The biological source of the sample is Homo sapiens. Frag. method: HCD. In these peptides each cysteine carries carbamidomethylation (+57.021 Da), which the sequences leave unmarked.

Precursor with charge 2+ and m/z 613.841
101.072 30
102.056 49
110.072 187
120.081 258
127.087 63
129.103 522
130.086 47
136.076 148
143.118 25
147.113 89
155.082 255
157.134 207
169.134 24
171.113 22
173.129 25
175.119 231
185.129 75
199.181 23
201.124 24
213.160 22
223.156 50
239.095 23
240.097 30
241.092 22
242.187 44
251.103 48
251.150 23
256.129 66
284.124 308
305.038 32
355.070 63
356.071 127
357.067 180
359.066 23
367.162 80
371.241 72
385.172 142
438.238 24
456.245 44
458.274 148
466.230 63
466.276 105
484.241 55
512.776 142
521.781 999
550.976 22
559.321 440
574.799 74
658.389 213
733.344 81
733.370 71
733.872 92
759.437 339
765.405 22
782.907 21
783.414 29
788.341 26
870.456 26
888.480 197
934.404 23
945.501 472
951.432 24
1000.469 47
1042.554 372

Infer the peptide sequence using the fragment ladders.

For precursor m/z 613.841 and charge 2+: neutral mass 1225.667 Da.

In the y series, reading runs from the C-terminus and begins at water plus a proton (19.018):
y1 175.119: +156.101 = R
y3 371.241: +196.122 = a gap that may be P + V (this step gives no order)
y4 458.274: +87.033 = S
y5 559.321: +101.047 = T
y6 658.389: +99.068 = V
y7 759.437: +101.048 = T
y8 888.480: +129.043 = E
y9 945.501: +57.021 = G
y10 1042.554: +97.053 = P
Final y -> MH+: 184.12 = a gap that may be A + L/I (this step gives no order)

Result: [184.12]PGETVTS[196.122]R, incomplete where a mass is shown.

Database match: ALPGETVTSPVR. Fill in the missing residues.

- AL: calculated 184.121, observed 184.12
- PV: calculated 196.121, observed 196.122
Its calculated mass is 1225.667 Da, and the precursor gives 1225.667.

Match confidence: very strong, 99%
Fragment annotation: 102.056 (Imm-E), 127.087 (int(PG-CO)), 155.082 (int(PG)), 157.134 (a(2)), 173.129 (int(TV-CO)), 175.119 (y(1)), 185.129 (b(2)), 201.124 (int(TV)), 284.124 (int(PGE)), 371.241 (y(3)), 385.172 (int(PGET)), 458.274 (y(4)), 484.241 (int(PGETV)), 512.776 (y(10)-H2O++), 521.781 (y(10)++), 559.321 (y(5)), 658.389 (y(6)), 759.437 (y(7)), 888.480 (y(8)), 945.501 (y(9)), 1042.554 (y(10))